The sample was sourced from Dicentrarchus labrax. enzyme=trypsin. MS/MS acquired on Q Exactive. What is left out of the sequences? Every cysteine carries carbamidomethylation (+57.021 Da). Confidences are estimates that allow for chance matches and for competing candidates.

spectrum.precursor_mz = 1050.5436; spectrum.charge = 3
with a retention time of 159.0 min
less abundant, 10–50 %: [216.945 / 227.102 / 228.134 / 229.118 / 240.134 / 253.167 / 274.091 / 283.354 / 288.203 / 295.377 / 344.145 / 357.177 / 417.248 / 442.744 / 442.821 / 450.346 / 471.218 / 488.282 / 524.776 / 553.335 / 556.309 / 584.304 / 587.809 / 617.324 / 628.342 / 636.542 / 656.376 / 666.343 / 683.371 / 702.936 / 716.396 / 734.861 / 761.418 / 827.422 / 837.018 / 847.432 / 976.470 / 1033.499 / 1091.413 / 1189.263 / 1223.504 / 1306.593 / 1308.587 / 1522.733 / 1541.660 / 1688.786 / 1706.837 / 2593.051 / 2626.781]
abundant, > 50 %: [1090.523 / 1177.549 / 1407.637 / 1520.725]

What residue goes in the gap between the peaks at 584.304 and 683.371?
The match is valine (V): gap 99.067, residue mass 99.068.

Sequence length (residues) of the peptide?
Peptide length = 30 residues.

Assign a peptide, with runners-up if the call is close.
#1 NIQDLVGSSIFVAVSVLTESGGEMVEAELR [0.99]

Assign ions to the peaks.
b2 (228.134), int(DL) (229.118), y2 (288.203), int(IQD) (357.177), y3 (417.248), b4 (471.218), y4 (488.282), a5 (556.309), b5 (584.304), y5 (617.324), b6-NH3 (666.343), b6 (683.371), y6 (716.396), b8 (827.422), y7 (847.432), y8 (976.470), y9 (1033.499), y10 (1090.523), y11 (1177.549), y12 (1306.593), y13 (1407.637), y14 (1520.725), y16 (1706.837)